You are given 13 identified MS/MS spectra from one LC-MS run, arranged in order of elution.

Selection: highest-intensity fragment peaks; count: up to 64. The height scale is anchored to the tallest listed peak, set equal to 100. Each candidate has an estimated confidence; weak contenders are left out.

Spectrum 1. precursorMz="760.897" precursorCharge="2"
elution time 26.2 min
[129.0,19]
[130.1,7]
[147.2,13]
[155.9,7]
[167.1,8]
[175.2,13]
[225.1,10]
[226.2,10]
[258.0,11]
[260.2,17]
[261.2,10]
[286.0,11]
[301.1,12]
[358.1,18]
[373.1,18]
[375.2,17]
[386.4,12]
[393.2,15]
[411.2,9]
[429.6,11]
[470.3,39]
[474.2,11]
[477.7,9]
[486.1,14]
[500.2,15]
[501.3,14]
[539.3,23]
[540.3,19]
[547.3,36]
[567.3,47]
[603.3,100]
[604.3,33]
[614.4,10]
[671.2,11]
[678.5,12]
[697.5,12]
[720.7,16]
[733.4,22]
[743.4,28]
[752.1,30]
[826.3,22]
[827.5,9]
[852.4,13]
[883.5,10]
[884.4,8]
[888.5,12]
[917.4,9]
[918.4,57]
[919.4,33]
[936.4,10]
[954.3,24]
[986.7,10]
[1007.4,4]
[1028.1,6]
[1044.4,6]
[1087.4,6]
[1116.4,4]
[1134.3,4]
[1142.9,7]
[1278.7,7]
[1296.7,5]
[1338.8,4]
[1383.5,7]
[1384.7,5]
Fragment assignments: y1 (147.2); y3 (373.1); y4 (470.3); y5 (567.3); y12 (1296.7); y13 (1383.5); b2 (225.1); b6 (671.2); b8 (883.5); b9 (954.3); b9++ (477.7); y1-H2O (129.0); y12-H2O (1278.7); b9-H2O (936.4); parent-H2O++ (752.1); y13 13C (1384.7)
Putative peptide: HSQNGFIVAPPPEK
Confidence: 0.99
PTMs: none | Monoisotopic mass: 1519.7783 Da | Stretches of unproven order: Q3-F6, I7-V8, P12-E13

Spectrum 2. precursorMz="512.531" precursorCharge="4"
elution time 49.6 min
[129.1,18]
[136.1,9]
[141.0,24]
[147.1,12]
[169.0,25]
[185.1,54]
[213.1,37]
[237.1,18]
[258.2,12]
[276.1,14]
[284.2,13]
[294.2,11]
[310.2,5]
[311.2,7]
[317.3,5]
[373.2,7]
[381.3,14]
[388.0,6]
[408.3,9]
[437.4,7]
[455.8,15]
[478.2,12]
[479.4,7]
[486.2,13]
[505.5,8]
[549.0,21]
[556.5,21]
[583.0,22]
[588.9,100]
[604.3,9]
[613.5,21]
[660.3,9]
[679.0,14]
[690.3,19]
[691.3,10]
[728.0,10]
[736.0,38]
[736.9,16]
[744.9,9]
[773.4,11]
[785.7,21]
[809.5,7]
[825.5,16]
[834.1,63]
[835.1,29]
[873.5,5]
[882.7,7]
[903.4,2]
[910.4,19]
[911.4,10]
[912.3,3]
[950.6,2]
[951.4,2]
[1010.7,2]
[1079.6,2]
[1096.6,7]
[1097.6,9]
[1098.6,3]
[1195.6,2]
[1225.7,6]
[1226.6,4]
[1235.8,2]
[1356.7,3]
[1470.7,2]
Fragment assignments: y1 (147.1); y2 (276.1); y5 (660.3); y6 (773.4); y7 (910.4); y7++ (455.8); y8++ (505.5); y9 (1096.6); y9++ (549.0); y10 (1225.7); y10++ (613.5); y11 (1356.7); y11++ (679.0); y12 (1470.7); y12++ (736.0); y13++ (785.7); y14++ (834.1); y14+++ (556.5); y15++ (882.7); y15+++ (588.9); b2 (213.1); b3 (284.2); b4 (381.3); b5 (478.2); b9 (951.4); y1-H2O (129.1); y2-H2O (258.2); y4-H2O (486.2); y9-NH3 (1079.6); y10-H2O++ (604.3); y15-H2O++ (873.5); a2 (185.1); y7 13C (911.4); y10 13C (1226.6)
Putative peptide: VLAPPVNMESVHLRVEEK
Confidence: 0.99
PTMs: none | Monoisotopic mass: 2046.0932 Da | Stretches of unproven order: V1-L2, R14-E16

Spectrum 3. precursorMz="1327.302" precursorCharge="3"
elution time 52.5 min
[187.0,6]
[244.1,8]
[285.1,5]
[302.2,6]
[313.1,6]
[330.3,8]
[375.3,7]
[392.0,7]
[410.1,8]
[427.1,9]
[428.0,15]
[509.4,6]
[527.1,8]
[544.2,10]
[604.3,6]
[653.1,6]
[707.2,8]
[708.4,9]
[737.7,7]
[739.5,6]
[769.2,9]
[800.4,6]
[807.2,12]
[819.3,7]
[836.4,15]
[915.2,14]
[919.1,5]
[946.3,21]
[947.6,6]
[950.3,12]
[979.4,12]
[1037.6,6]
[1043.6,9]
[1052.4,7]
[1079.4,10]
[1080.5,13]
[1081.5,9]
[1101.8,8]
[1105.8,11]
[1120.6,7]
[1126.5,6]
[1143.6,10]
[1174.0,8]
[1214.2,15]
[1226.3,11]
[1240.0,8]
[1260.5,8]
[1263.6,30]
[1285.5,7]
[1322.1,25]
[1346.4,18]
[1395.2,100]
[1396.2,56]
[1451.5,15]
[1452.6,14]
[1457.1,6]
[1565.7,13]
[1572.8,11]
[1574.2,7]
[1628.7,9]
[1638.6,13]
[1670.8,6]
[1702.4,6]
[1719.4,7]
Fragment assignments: y3 (375.3); y17++ (979.4); y20++ (1143.6); y26++ (1451.5); y28++ (1572.8); b4 (330.3); b6 (544.2); b7 (707.2); b8 (836.4); b9 (950.3); b10 (1079.4); b20++ (1080.5); b24++ (1322.1); b4-NH3 (313.1); b5-H2O (427.1); b5-NH3 (428.0); b6-NH3 (527.1); b8-NH3 (819.3); b18-H2O++ (946.3); a4 (302.2); b13 or y24++ (1346.4); y29-NH3++ or y29-H2O++ (1628.7)
Putative peptide: SGNADVYENEIPGGQYTNLHFQAHSMGLGNKFKEVK
Confidence: 0.90
PTMs: none | Monoisotopic mass: 3978.8959 Da | Stretches of unproven order: S1-A4, D5-V6, I11-Y16, T17-L19, F21-H24, S25-K33, E34-K36

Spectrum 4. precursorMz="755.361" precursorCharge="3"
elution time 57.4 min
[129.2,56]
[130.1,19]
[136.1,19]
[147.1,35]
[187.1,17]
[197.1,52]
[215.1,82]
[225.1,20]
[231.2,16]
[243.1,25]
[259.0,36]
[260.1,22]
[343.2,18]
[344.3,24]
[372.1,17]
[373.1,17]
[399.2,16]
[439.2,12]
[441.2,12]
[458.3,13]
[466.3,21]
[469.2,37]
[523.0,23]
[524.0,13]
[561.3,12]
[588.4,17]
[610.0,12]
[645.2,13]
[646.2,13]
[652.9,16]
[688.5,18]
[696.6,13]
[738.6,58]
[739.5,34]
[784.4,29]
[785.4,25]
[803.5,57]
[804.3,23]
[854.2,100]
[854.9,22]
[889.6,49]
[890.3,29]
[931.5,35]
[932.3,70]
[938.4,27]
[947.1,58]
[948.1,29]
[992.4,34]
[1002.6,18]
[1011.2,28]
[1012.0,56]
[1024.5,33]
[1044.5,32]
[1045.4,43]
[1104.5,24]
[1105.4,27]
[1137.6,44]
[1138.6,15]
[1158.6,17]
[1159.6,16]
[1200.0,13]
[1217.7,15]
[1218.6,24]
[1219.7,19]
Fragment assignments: y1 (147.1); y9 (1104.5); y10++ (588.4); y11++ (652.9); y12++ (688.5); y13++ (738.6); y14++ (803.5); y15++ (854.2); y16++ (889.6); y17++ (947.1); b2 (243.1); b3 (372.1); b12++ (646.2); y1-H2O (129.2); y3-H2O (343.2); y4-NH3 (458.3); b2-H2O (225.1); b4-H2O (469.2); a2 (215.1); a3 or y3-NH3 (344.3)
Putative peptide: ELEDATETAEAMNREVNTLK
Confidence: 0.99
PTMs: none | Monoisotopic mass: 2263.0638 Da | Stretches of unproven order: E1-L2, N13-L19

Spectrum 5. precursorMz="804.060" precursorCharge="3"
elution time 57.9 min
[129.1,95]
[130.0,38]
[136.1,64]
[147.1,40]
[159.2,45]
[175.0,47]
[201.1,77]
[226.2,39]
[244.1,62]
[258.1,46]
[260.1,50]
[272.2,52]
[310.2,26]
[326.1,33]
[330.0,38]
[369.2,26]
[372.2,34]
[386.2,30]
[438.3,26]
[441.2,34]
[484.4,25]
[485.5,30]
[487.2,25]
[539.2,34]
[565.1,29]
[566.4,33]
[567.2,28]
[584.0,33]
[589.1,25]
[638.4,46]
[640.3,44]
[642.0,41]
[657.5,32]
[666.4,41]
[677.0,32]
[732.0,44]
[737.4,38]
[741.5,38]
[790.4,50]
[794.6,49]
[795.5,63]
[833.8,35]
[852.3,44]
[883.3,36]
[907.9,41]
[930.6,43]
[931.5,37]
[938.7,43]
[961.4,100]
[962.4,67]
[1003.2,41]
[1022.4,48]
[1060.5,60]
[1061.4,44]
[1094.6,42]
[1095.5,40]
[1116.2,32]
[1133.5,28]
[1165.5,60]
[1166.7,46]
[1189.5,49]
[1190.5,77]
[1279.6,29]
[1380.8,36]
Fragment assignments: y1 (147.1); y2 (310.2); y3 (438.3); y4 (539.2); y5 (638.4); y6 (737.4); y6++ (369.2); y9 (1094.6); y10 (1165.5); y11++ (640.3); y15++ (883.3); y15+++ (589.1); y19++ (1133.5); b3 (260.1); y1-H2O (129.1); Y immonium (136.1); y10 13C (1166.7)
Putative peptide: SGDEEQQEQTIAEDLVVTKYK
Confidence: 0.99
PTMs: none | Monoisotopic mass: 2409.1547 Da | Stretches of unproven order: S1-G2, E4-Q6, Q7-T10, E13-L15

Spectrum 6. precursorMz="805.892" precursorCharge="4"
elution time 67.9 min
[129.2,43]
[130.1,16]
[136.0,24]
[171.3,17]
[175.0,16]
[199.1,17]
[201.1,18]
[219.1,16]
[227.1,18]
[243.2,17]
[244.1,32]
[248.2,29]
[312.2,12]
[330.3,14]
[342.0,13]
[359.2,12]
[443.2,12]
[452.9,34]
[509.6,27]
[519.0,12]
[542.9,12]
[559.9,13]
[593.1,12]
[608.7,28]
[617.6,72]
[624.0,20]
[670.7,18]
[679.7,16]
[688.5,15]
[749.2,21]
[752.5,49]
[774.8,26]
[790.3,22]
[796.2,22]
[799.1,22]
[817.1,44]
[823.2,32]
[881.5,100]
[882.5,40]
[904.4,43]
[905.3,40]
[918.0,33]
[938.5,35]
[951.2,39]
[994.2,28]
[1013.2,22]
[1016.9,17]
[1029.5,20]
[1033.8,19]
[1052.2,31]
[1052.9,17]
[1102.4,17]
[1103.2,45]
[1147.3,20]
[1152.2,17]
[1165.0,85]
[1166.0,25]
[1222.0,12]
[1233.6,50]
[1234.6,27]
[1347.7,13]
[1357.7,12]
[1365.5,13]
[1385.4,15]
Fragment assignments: y2 (248.2); y11++ (624.0); y12++ (688.5); y14++ (752.5); y15++ (817.1); y16++ (881.5); y19++ (1052.2); y20++ (1102.4); b8 (904.4); b8++ (452.9); b9++ (509.6); b10++ (559.9); b11 (1233.6); b11++ (617.6); b21++ (1152.2); y3-H2O (359.2); a3 (243.2); a2 or y1-H2O (129.2); Y immonium (136.0); b11 13C (1234.6)
Putative peptide: VGNRYQADITDLLEEGAEDGRDQANLETK
Confidence: 0.90
PTMs: none | Monoisotopic mass: 3219.5280 Da | Stretches of unproven order: V1-D8, G16-A17, D19-R21, D22-E27, T28-K29

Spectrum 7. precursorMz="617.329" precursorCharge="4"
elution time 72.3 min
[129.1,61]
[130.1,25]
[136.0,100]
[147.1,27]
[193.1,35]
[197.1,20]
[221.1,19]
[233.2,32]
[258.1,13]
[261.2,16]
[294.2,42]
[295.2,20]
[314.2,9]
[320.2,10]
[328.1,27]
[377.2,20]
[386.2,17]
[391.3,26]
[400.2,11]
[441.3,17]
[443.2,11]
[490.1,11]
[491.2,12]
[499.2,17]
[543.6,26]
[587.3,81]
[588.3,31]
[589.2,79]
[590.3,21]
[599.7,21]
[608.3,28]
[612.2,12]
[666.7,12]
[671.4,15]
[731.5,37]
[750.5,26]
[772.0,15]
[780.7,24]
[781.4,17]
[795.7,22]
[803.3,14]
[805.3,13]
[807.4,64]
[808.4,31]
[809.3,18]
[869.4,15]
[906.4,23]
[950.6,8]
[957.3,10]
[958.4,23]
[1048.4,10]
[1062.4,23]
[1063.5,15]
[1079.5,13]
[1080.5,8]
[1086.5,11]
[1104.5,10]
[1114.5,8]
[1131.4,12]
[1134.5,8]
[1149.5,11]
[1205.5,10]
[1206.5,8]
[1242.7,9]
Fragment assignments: y1 (147.1); y3 (391.3); y5 (587.3); y5++ (294.2); y6 (750.5); y7 (807.4); y8 (906.4); y10 (1134.5); b2 (221.1); b3 (320.2); b10 (1062.4); b13++ (666.7); b14++ (731.5); b21++ (1104.5); y1-H2O (129.1); b15-H2O++ (772.0); a2 (193.1); y11 or y22++ (1205.5); Y immonium (136.0); y5 13C (588.3); y7 13C (808.4); b10 13C (1063.5)
Putative peptide: GYVKDVDDGLKAAEVVGYPVMIK
Confidence: 0.99
PTMs: none | Monoisotopic mass: 2465.2876 Da | Stretches of unproven order: G1-Y2, K4-L10, K11-A13, P19-V20

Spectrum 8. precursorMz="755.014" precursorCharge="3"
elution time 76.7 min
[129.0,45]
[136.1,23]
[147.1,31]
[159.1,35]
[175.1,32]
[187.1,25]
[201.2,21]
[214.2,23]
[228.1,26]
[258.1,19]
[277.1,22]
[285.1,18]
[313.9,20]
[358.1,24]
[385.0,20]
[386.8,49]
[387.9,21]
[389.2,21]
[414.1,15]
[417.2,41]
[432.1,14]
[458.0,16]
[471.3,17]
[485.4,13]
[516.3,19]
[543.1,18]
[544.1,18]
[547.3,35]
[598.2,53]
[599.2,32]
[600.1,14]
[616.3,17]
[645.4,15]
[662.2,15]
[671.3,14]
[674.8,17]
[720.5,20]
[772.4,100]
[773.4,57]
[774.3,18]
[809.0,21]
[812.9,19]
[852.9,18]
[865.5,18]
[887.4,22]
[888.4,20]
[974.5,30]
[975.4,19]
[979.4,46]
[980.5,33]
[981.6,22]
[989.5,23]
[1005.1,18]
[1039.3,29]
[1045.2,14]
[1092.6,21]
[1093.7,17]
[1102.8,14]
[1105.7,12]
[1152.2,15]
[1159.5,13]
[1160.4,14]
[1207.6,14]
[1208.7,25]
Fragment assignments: y1 (147.1); y3++ (175.1); y5 (547.3); y7 (772.4); y7++ (386.8); y8 (887.4); y9 (974.5); y11 (1159.5); b5 (616.3); b11++ (645.4); y1-H2O (129.0); b5-H2O (598.2); W immonium (159.1); y7 13C (773.4); y9 13C (975.4)
Putative peptide: WDAENLFEVNASDPQAQNSK
Confidence: 0.99
PTMs: none | Monoisotopic mass: 2262.0189 Da | Stretches of unproven order: W1-N5, L6-V9, N10-A11, P14-Q15, A16-Q17, N18-S19

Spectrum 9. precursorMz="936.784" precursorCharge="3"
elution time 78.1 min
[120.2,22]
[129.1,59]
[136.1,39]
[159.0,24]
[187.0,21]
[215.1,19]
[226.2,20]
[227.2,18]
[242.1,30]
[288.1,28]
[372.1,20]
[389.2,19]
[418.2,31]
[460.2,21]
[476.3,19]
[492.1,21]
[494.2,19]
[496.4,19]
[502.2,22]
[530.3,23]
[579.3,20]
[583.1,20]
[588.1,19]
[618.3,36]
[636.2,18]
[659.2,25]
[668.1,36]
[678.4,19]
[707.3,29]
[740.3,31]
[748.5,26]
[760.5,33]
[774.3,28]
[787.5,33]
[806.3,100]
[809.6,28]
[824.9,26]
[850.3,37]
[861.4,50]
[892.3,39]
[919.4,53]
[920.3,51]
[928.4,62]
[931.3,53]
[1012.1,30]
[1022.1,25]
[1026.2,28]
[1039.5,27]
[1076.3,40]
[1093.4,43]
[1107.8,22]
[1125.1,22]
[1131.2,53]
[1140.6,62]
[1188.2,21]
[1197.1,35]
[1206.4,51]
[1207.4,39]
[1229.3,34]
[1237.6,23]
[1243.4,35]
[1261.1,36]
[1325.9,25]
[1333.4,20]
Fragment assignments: y3 (418.2); y5 (618.3); y7 (850.3); y9 (1093.4); y10 (1206.4); y14++ (824.9); y18++ (1076.3); y19+++ (760.5); y21++ (1261.1); y22++ (1325.9); b2 (159.0); b3 (288.1); b5 (530.3); b7 (787.5); b8++ (460.2); a4 (389.2); a5 (502.2); y10 13C (1207.4)
Putative peptide: SAEELKEMQDSILKLQDTMAENER
Confidence: 0.99
PTMs: none | Monoisotopic mass: 2807.3317 Da | Stretches of unproven order: S1-A2, E4-L5, Q9-D10, S11-K14, Q16-D17, T18-M19, A20-E21, N22-R24

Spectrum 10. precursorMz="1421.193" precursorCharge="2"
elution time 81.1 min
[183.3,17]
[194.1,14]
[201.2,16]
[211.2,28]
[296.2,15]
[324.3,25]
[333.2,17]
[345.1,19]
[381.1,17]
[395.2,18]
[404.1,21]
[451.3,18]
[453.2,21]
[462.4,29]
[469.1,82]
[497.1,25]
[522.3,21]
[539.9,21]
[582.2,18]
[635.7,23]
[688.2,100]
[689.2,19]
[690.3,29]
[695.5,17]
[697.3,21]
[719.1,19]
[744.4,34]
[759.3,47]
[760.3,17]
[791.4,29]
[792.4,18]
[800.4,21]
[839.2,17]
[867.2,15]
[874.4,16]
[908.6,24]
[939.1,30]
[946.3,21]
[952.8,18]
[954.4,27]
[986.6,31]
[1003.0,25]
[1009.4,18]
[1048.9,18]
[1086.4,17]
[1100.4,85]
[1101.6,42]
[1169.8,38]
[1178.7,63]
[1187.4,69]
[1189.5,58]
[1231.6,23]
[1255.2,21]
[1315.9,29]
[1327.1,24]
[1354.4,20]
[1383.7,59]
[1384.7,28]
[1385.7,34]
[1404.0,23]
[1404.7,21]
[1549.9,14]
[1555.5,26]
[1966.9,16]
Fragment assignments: y4 (462.4); y6 (688.2); y7 (759.3); y8 (874.4); y10 (1100.4); y11 (1187.4); y13 (1383.7); y17++ (908.6); b2 (201.2); b8 (697.3); b6-H2O (469.1); y15 or b16 (1555.5); y6 13C (689.2); y7 13C (760.3); y10 13C (1101.6); y13 13C (1384.7)
Putative peptide: SLGTGAPIIESPYGDPVSPEDAPESISR
Confidence: 0.90
PTMs: none | Monoisotopic mass: 2840.3716 Da | Stretches of unproven order: S1-L2, G3-I8, I9-S11, P12-D15, P16-V17, P19-E20, P23-E24, S25-R28

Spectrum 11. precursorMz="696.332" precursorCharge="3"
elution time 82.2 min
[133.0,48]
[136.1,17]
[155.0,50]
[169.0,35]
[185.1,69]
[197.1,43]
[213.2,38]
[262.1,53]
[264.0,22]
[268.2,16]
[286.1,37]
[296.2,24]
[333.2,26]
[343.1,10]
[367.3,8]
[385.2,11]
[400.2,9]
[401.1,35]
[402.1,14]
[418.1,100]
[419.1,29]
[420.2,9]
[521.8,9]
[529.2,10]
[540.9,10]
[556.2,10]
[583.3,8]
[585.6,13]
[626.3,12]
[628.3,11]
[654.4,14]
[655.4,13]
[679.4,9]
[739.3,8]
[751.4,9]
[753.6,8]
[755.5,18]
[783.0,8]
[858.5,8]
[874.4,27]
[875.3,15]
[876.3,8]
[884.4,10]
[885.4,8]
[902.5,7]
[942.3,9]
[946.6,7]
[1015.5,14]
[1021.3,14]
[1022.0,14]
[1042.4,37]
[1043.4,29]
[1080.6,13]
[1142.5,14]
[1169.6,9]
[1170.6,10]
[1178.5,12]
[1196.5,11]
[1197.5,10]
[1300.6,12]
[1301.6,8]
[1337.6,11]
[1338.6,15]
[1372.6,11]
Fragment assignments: y1 (133.0); y2 (264.0); y4 (418.1); b2 (262.1); b3 (333.2); b5 (529.2); b6 (628.3); b14++ (751.4); b17++ (884.4); y4-H2O (400.2); y4-NH3 (401.1); y8-H2O (739.3); b11-H2O++ (583.3); y4 13C (419.1)
Putative peptide: FNAPVVPSSFHFGNPAPGMN
Confidence: 0.90
PTMs: none | Monoisotopic mass: 2085.9731 Da | Stretches of unproven order: F1-N2, P4-V5, P7-N14, P15-A16

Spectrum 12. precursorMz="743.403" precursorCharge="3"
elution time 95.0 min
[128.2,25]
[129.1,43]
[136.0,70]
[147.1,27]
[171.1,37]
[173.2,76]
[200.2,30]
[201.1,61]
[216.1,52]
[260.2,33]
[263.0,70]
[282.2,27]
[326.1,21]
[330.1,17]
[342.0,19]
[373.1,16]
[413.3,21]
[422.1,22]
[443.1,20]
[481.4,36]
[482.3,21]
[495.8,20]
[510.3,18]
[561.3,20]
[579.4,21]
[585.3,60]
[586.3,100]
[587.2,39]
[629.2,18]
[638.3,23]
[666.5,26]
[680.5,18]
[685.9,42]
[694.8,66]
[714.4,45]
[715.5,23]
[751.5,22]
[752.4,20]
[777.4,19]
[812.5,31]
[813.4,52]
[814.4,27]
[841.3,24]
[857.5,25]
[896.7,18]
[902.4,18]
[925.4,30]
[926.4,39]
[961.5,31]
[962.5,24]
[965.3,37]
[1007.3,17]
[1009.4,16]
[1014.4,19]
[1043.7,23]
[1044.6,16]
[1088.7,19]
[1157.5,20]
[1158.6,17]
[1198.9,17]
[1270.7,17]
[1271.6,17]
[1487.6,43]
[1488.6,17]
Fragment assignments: y1 (147.1); y2 (260.2); y3 (373.1); y4 (510.3); y5 (638.3); y6 (751.5); y8 (1043.7); y9 (1157.5); y9++ (579.4); y10 (1270.7); y14++ (857.5); y16++ (965.3); y17++ (1014.4); b2 (201.1); b6 (629.2); y1-H2O (129.1); y7-H2O (896.7); b3-H2O (282.2); a2 (173.2); Y immonium (136.0); y8 13C (1044.6); y9 13C (1158.6); y10 13C (1271.6)
Putative peptide: VTVNTNITDLNEYLQHILK
Confidence: 0.99
PTMs: none | Monoisotopic mass: 2227.1848 Da | Stretches of unproven order: V1-T2, N4-T5, I7-D9, E12-Y13

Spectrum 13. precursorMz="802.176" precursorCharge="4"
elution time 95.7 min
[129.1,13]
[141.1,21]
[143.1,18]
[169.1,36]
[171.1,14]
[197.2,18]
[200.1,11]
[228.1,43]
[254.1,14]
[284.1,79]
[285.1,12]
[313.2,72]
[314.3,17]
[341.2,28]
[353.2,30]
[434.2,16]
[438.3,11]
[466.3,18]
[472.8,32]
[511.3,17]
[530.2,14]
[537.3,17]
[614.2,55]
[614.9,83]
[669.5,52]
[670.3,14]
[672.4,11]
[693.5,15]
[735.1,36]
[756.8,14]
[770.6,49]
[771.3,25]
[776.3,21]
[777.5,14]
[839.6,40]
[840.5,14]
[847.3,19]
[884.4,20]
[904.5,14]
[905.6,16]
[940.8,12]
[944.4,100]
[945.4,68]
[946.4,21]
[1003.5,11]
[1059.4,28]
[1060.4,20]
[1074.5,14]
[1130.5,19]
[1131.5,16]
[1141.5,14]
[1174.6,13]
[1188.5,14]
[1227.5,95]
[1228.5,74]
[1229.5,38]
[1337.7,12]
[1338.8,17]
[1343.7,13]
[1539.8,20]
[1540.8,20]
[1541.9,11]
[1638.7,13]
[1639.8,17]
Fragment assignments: y4 (434.2); y7 (776.3); y8 (847.3); y9 (944.4); y9++ (472.8); y10 (1059.4); y10++ (530.2); y11 (1130.5); y12 (1227.5); y12++ (614.2); b2 (171.1); b3 (228.1); b4 (341.2); b5 (438.3); b6 (537.3); b8 (693.5); b17++ (839.6); b19++ (940.8); b22++ (1074.5); y1-H2O (129.1); b13-H2O (1188.5); a2 (143.1); a4 (313.2); a3 or y2-H2O (200.1); y9 13C (945.4); y10 13C (1060.4); y12 13C (1228.5)
Putative peptide: LGGIPVGVIAVETRSVEMAVPADPANLDSEAK
Confidence: 0.99
PTMs: none | Monoisotopic mass: 3204.6700 Da | Stretches of unproven order: L1-G2, G7-V8, I9-E17, M18-A19, N26-D28, S29-K32

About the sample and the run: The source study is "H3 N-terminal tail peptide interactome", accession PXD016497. Species: Xenopus laevis. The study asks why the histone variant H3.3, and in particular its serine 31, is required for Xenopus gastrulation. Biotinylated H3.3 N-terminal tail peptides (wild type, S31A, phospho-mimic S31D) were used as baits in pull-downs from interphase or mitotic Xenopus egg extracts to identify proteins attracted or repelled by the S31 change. Sample conditions: material: egg extract; extract: biotinylated H3.3 N-terminal tail peptide pull-down, streptavidin beads. Enzyme: trypsin. The fragmentation method was HCD, and the measurements were made on Orbitrap Fusion. MS2 resolution: low (0.5 m/z tolerance).